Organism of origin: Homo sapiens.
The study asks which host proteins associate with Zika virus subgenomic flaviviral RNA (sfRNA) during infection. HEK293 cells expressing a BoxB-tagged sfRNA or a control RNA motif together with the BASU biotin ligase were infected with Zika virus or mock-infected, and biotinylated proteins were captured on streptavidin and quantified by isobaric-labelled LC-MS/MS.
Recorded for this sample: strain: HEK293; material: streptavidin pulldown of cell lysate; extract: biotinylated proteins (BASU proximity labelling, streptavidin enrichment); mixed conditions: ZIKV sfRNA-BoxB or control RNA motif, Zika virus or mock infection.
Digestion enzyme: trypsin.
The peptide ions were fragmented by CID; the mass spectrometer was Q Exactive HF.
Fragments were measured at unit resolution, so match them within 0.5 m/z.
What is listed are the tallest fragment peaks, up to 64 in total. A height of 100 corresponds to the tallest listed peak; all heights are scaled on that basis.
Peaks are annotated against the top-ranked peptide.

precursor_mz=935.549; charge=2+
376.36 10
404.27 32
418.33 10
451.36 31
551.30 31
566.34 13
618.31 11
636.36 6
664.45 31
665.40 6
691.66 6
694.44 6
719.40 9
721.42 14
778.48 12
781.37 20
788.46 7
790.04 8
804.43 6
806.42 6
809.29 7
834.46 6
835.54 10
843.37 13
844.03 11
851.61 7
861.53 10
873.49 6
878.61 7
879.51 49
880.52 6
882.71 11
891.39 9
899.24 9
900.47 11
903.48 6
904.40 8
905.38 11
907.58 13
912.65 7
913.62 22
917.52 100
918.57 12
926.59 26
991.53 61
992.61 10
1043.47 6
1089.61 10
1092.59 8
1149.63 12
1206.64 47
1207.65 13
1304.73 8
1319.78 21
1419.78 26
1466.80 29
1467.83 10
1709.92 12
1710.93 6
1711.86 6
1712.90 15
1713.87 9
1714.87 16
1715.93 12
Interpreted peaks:
m/z 376.36: a1
m/z 404.27: b1
m/z 451.36: y1
m/z 551.30: b2
m/z 566.34: y2
m/z 636.36: a3
m/z 664.45: b3
m/z 665.40: b3 13C
m/z 694.44: y3
m/z 721.42: b4
m/z 778.48: b5
m/z 781.37: y4
m/z 851.61: a6
m/z 861.53: b6-H2O
m/z 879.51: b6
m/z 880.52: b6 13C
m/z 926.59: p-H2O^2+
m/z 991.53: y6
m/z 992.61: y6 13C
m/z 1089.61: b8
m/z 1092.59: y7
m/z 1149.63: y8
m/z 1206.64: y9
m/z 1207.65: y9 13C
m/z 1304.73: b10
m/z 1319.78: y10
m/z 1419.78: b11
m/z 1466.80: y11
m/z 1467.83: y11 13C
Peptide matches:
1. [+304.2071]-VFIGGTPLSQDK[+304.2071] (confidence 0.99)
Modifications: a TMTpro tag on the N-terminus and a TMTpro tag on K12
Elemental formula: C73[13C]14H142N16[15N]4O24
Monoisotopic mass: 1869.0857 Da
Bonds covered: 10 of 11
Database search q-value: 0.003
Source protein: Probable ATP-dependent RNA helicase DDX20 (DDX20, Q9UHI6)
Observed mass: 1869.083 Da
Cleavage: one end was not made by the enzyme
Residues the ladder does not order: P7-L8